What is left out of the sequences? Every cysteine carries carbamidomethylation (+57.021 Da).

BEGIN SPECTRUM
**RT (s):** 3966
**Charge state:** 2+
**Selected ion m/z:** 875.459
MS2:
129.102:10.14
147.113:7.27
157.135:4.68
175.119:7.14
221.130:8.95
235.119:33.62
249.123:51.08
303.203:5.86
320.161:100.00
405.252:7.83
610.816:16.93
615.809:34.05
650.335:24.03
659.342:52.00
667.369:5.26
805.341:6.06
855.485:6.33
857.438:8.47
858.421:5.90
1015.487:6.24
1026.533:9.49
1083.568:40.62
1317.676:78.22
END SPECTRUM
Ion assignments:
147.113,y1
303.203,y3
855.485,y9
1026.533,y12
1083.568,y13
610.816,y14(2+)
1317.676,y15
659.342,y15(2+)
249.123,b2
320.161,b3
129.102,y1-18
221.130,a2
235.119,internal PH
ID: TFAIPHGGGGPGMGPIGVK (99%)
Modified residues: none
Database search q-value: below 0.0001
Source protein: Glycine dehydrogenase (decarboxylating) (gcvP, A1B4J2)
Measured neutral mass: 1748.903 Da
Stretches of unproven order: T1-F2, P11-I16, G17-V18

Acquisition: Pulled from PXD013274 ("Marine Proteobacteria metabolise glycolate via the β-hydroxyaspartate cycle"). This sample is of Paracoccus denitrificans PD1222 origin. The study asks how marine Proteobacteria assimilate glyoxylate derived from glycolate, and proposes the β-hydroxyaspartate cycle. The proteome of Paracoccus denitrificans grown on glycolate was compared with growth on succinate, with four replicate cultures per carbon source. Sample conditions: strain: PD1222; material: cells; time: mid-exponential phase; extract: SDS lysate, tryptic peptides (SP3). Peptides were produced with trypsin as the protease. MS instrument: Q Exactive.